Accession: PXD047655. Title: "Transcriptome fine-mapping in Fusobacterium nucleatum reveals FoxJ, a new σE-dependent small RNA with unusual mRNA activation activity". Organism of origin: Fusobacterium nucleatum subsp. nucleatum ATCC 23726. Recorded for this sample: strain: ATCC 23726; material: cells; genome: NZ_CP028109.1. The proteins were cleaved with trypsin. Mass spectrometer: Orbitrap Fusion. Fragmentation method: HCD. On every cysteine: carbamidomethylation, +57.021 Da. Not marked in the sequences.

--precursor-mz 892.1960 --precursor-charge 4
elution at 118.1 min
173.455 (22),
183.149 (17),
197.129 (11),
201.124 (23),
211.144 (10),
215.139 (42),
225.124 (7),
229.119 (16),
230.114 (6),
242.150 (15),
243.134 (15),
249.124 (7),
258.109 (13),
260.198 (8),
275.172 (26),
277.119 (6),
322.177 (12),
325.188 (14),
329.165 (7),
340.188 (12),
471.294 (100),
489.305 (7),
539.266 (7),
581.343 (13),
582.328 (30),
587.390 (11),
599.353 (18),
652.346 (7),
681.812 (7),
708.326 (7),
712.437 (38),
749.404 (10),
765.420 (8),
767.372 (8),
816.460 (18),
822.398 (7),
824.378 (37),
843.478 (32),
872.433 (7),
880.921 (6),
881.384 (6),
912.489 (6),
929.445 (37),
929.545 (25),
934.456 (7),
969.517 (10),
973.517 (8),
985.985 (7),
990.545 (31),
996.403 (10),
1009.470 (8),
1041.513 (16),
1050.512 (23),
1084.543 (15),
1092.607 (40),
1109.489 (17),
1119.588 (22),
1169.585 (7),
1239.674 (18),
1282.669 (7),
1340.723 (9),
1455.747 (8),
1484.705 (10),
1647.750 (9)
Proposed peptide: unassigned
Neutral mass: 3564.755 Da